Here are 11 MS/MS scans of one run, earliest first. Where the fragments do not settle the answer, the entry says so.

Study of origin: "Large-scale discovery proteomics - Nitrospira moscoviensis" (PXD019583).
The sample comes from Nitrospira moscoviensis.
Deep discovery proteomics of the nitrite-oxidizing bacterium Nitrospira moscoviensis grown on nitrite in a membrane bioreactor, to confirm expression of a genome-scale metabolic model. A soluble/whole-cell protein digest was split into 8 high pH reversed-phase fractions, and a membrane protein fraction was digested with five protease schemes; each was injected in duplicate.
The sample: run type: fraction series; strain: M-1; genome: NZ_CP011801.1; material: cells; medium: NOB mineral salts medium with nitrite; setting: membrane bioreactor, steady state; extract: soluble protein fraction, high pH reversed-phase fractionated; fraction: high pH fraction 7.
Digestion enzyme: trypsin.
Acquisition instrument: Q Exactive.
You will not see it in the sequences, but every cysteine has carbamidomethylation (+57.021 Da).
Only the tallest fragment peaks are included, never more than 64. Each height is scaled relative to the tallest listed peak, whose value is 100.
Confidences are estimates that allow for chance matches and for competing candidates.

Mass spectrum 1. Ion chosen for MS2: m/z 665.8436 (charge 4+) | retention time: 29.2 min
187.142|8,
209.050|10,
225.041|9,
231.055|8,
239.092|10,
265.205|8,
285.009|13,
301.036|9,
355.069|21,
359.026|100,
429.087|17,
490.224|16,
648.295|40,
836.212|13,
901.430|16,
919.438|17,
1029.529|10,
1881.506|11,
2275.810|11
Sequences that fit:
  KLSKPCQNKTEISQVGTISANNDK [60%]
  other [40%]
What each peak is:
490.224 y4+
648.295 y6+
919.438 y9+
901.430 y9-H2O+

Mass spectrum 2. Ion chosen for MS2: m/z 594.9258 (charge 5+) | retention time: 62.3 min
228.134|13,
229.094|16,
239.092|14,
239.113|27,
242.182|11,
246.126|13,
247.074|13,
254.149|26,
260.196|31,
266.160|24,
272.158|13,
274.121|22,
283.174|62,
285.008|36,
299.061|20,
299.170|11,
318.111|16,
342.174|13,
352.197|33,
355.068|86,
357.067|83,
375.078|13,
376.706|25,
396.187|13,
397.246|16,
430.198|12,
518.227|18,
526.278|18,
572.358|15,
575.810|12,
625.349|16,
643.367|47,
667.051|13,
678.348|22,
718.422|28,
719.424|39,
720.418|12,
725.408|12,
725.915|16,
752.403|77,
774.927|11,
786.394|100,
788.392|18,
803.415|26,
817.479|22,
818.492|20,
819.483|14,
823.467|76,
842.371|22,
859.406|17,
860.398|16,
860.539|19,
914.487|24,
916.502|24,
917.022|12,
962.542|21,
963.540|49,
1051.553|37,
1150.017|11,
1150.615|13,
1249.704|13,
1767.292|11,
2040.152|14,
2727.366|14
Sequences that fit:
  LSAMDLNNLAPGKPVTVVVHKPNGEEIK [99%]
What each peak is:
260.196 y2+
786.394 y7+
914.487 y8+
1051.553 y9+
526.278 y9++
1150.615 y10+
575.810 y10++
1249.704 y11+
625.349 y11++
725.408 y13++
774.927 y14++
823.467 y15++
643.367 y18+++
667.051 y19+++
272.158 b3+
518.227 b5+
859.406 b8+
254.149 b3-H2O+
842.371 b8-NH3+
752.403 b15-H2O++
803.415 b16-NH3++
283.174 PGK internal
299.170 NLA internal
318.111 AMD internal
342.174 LNN internal
397.246 PVTV internal
725.915 y13++ M+1

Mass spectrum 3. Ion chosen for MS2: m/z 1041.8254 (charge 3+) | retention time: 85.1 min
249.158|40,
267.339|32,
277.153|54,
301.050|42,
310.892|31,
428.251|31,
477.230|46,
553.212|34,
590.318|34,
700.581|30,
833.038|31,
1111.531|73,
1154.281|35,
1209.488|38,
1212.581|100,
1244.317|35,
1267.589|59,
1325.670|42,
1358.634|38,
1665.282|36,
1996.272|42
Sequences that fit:
  IYAELIGYGMNSDAYHITAPPEEGEGAVR [60%]
  other [40%]
What each peak is:
1212.581 y12+
1325.670 y13+
1267.589 y24++
277.153 b2+
477.230 b4+
590.318 b5+
1111.531 b10+
249.158 a2+

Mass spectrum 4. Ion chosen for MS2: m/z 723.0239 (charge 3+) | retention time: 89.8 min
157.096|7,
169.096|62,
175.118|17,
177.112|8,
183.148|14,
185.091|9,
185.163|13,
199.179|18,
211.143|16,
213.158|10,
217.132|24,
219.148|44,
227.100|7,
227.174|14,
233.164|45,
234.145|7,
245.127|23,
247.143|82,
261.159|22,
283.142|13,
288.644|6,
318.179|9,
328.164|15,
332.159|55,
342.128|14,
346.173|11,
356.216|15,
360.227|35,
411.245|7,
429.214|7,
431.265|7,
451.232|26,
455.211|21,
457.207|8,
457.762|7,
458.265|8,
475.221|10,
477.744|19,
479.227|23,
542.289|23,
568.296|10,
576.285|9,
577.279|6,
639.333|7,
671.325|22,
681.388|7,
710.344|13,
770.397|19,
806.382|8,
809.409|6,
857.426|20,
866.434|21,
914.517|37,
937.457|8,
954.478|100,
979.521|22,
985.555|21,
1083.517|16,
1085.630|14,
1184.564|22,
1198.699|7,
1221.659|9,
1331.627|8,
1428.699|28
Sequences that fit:
  FLPAYFPFTEPSVEMHVR [99%]
What each peak is:
175.118 y1+
411.245 y3+
542.289 y4+
671.325 y5+
770.397 y6+
857.426 y7+
429.214 y7++
954.478 y8+
477.744 y8++
1083.517 y9+
1184.564 y10+
1331.627 y11+
1428.699 y12+
261.159 b2+
937.457 y8-NH3+
233.164 a2+
328.164 PFT-H2O internal
332.159 PAY internal
346.173 PFT internal
479.227 PAYF internal

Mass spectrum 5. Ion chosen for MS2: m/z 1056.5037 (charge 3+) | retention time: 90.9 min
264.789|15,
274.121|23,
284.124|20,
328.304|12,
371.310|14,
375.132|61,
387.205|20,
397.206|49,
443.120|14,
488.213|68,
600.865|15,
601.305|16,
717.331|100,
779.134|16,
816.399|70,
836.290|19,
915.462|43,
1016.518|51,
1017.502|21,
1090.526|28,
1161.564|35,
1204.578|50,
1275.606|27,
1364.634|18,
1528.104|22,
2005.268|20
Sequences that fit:
  DVCLIPVSAHGTNPASAAMAGMTVVPVACDR [90%]
What each peak is:
717.331 y6+
816.399 y7+
915.462 y8+
1016.518 y9+
1204.578 y11+
1275.606 y12+
375.132 b3+
488.213 b4+
601.305 b5+
274.121 CL internal
387.205 CLI internal

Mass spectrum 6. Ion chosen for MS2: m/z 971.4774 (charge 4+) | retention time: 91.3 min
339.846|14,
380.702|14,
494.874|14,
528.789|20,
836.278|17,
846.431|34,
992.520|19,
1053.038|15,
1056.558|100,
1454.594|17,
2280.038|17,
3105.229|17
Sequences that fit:
  QGCLEAHQFELLPEPPPQRAGSTPWPLWPM(ox)QLR [60%]
  other [40%]
What each peak is:
846.431 y6+
1056.558 y8+
528.789 y8++

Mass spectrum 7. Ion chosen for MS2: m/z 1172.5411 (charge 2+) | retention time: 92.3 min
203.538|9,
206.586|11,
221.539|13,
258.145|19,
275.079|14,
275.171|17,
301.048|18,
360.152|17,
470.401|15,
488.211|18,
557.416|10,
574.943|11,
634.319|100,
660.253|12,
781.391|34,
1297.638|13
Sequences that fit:
  GTICNMGAELGATTSVFPFDQK [60%]
  other [40%]
What each peak is:
275.171 y2+
634.319 y5+
781.391 y6+
1297.638 y12+
258.145 y2-NH3+
660.253 b6-NH3+
275.079 CN internal
488.211 PFDQ internal

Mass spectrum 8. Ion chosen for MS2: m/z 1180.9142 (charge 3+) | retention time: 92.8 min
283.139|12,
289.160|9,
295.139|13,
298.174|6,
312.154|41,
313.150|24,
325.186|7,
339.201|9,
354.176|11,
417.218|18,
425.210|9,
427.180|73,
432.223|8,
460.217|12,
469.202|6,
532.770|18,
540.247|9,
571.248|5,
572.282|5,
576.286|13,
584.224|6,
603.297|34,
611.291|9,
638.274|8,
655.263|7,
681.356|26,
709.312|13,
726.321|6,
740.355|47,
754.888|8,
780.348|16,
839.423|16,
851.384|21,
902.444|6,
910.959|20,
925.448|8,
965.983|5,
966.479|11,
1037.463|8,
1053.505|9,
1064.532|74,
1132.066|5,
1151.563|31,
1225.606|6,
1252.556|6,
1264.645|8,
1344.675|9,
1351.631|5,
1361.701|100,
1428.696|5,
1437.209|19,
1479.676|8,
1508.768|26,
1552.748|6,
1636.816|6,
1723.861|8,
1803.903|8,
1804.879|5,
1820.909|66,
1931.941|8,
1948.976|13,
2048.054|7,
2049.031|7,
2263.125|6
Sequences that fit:
  GALPVDDPNAAAWSQVQPSQFPLSPQVHWQNR [99%]
What each peak is:
289.160 y2+
417.218 y3+
603.297 y4+
740.355 y5+
839.423 y6+
1064.532 y8+
532.770 y8++
1151.563 y9+
576.286 y9++
1264.645 y10+
1361.701 y11+
681.356 y11++
1508.768 y12+
754.888 y12++
1636.816 y13+
1723.861 y14+
1820.909 y15+
910.959 y15++
1948.976 y16+
2263.125 y19+
1132.066 y19++
1437.209 y25++
339.201 b4+
1344.675 y11-NH3+
902.444 y15-NH3++
1931.941 y16-NH3+
965.983 y16-H2O++
966.479 y16-NH3++
1428.696 y25-NH3++
283.139 PNA internal
295.139 QPS-H2O internal
298.174 PLS internal
312.154 PVD internal
313.150 QPS internal
325.186 VQP internal
354.176 PNAA internal
425.210 PNAAA internal
427.180 PVDD internal
460.217 PSQF internal
611.291 PNAAAW internal
638.274 PVDDPN internal

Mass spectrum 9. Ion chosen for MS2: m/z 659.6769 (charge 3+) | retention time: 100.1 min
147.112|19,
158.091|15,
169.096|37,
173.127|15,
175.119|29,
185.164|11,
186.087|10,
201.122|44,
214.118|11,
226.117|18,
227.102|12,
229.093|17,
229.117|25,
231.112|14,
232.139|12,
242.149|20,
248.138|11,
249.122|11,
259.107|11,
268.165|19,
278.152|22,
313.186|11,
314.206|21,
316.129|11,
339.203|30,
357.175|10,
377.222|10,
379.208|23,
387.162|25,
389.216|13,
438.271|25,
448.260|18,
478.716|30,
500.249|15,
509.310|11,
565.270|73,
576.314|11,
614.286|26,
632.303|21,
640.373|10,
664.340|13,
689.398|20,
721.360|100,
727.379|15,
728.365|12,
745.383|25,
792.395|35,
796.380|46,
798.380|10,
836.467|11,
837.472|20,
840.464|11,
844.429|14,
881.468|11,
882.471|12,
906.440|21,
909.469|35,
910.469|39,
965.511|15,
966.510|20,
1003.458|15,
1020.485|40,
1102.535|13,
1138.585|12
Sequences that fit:
  QFGALDILVNNAGVGEFGR [99%]
What each peak is:
175.119 y1+
232.139 y2+
379.208 y3+
565.270 y5+
664.340 y6+
721.360 y7+
792.395 y8+
906.440 y9+
1020.485 y10+
632.303 b6+
745.383 b7+
158.091 y1-NH3+
1003.458 y10-NH3+
1102.535 y11-NH3+
259.107 b2-NH3+
316.129 b3-NH3+
387.162 b4-NH3+
500.249 b5-NH3+
614.286 b6-H2O+
727.379 b7-H2O+
728.365 b7-NH3+
840.464 b8-H2O+
248.138 a2+
186.087 NA internal
201.122 LD-CO internal
214.118 VN internal
229.093 NN internal
229.117 LD internal
242.149 GAL internal
357.175 GALD internal
389.216 FGAL internal
Probable second peptide in the scan: KPEPESAGLVEFLQAVMK (3+), giving y1+ 147.112, y2+ 278.152, y3+ 377.222, y4+ 448.260, y5+ 576.314, y6+ 689.398, b8+ 796.380, y7+ 836.467, b9+ 909.469, y8+ 965.511

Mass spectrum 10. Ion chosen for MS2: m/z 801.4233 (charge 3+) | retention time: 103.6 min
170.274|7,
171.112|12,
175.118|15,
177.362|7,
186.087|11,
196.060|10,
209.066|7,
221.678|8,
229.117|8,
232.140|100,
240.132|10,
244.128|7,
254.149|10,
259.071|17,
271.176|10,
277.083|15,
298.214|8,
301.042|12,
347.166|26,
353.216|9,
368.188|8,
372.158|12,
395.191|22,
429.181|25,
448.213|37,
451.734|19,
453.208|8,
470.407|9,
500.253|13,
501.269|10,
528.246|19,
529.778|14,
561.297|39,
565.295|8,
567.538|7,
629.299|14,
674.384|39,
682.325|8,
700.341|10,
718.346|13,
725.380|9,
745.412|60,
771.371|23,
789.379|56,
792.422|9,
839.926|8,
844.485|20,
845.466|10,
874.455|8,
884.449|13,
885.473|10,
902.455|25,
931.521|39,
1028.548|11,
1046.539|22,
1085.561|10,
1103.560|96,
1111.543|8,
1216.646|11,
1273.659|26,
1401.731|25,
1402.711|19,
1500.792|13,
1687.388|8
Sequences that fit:
  EM(ox)LGVTAAIVGAGLGDSVALLTDGR [99%]
What each peak is:
175.118 y1+
232.140 y2+
347.166 y3+
448.213 y4+
561.297 y5+
674.384 y6+
745.412 y7+
844.485 y8+
931.521 y9+
1046.539 y10+
1103.560 y11+
1216.646 y12+
1273.659 y13+
1401.731 y15+
1500.792 y16+
277.083 b2+
718.346 b7+
789.379 b8+
902.455 b9+
1028.548 y10-H2O+
1085.561 y11-H2O+
259.071 b2-H2O+
372.158 b3-H2O+
429.181 b4-H2O+
528.246 b5-H2O+
629.299 b6-H2O+
700.341 b7-H2O+
725.380 b8-CH4SO+
771.371 b8-H2O+
884.449 b9-H2O+
171.112 LG internal
186.087 GAG internal
244.128 TAA internal

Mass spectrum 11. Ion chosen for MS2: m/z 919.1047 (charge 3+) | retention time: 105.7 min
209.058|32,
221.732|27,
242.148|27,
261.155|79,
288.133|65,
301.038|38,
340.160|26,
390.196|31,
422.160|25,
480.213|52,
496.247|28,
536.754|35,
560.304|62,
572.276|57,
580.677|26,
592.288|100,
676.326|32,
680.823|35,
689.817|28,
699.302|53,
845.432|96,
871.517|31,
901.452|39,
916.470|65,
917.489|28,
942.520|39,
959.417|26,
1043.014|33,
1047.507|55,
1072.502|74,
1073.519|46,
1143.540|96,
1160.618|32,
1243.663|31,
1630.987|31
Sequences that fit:
  FPDPGANPYLAFSAM(ox)LMAGLDGIENK [85%]
  other [15%]
What each peak is:
261.155 y2+
390.196 y3+
560.304 y5+
845.432 y8+
916.470 y9+
1047.507 y10+
699.302 b7+
959.417 b9+
1072.502 b10+
1143.540 b11+
680.823 y13-H2O++
242.148 AGL internal
340.160 PGAN internal